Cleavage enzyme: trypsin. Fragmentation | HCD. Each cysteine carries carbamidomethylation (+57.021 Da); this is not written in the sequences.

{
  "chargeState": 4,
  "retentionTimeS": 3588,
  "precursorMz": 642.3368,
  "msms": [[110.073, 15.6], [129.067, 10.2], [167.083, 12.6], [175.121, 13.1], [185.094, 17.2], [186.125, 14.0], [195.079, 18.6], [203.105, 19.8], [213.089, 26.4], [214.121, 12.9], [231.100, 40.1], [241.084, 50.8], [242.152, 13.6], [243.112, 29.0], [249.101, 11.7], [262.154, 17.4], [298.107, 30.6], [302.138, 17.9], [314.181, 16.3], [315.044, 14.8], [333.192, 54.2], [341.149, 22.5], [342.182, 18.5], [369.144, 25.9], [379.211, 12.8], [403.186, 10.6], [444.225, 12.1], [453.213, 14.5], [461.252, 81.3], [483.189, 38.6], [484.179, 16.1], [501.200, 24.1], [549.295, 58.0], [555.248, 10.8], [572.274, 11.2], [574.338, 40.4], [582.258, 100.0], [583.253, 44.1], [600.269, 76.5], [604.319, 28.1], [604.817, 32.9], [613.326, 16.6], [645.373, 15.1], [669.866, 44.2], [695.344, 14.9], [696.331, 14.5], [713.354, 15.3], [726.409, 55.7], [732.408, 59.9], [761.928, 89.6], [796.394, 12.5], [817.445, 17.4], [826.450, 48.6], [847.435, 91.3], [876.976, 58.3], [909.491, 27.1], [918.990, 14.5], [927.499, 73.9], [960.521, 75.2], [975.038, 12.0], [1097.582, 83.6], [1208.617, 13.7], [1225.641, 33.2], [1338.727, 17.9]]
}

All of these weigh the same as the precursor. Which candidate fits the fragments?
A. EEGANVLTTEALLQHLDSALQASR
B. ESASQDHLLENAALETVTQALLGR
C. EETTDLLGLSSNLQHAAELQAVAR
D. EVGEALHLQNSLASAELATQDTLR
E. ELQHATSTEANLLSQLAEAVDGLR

Candidate A. The counts of b and y ions that match are 23 for A, 2 for B, 1 for C, 1 for D and 1 for E.

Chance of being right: 99%
Identified fragments: 582.258 = b6-H2O; 847.435 = y8; 761.928 = y14²⁺; 1097.582 = y10; 461.252 = y4; 600.269 = b6; 960.521 = y9; 927.499 = y17²⁺; 732.408 = y7; 876.976 = y16²⁺; 549.295 = y10²⁺; 726.409 = y13²⁺; 333.192 = y3; 241.084 = b2-H2O; 826.450 = y15²⁺; 669.866 = y12²⁺; 574.338 = y5; 231.100 = a2; 483.189 = b5-H2O; 1225.641 = y11; 604.817 = y11-NH3²⁺; 298.107 = b3-H2O; 243.112 = int(GAN); 604.319 = y11-H2O²⁺; 369.144 = b4-H2O; 501.200 = b5; 203.105 = int(TT); 342.182 = int(GANV); 302.138 = int(TEA); 1338.727 = y12; 262.154 = y2; 817.445 = y15-H2O²⁺; 185.094 = int(TT-H2O); 613.326 = y11²⁺; 110.073 = immonium H; 713.354 = b7; 645.373 = y6; 695.344 = b7-H2O; 918.990 = y17-NH3²⁺; 453.213 = int(HLDS); 696.331 = b7-NH3; 186.125 = int(NV-CO); 1208.617 = y11-NH3; 242.152 = int(LQ); 175.121 = y1; 214.121 = int(NV); 379.211 = int(LQH); 796.394 = b8-H2O; 444.225 = y4-NH3; 975.038 = y18-H2O²⁺; 572.274 = a6; 403.186 = int(TTEA); 129.067 = int(GA)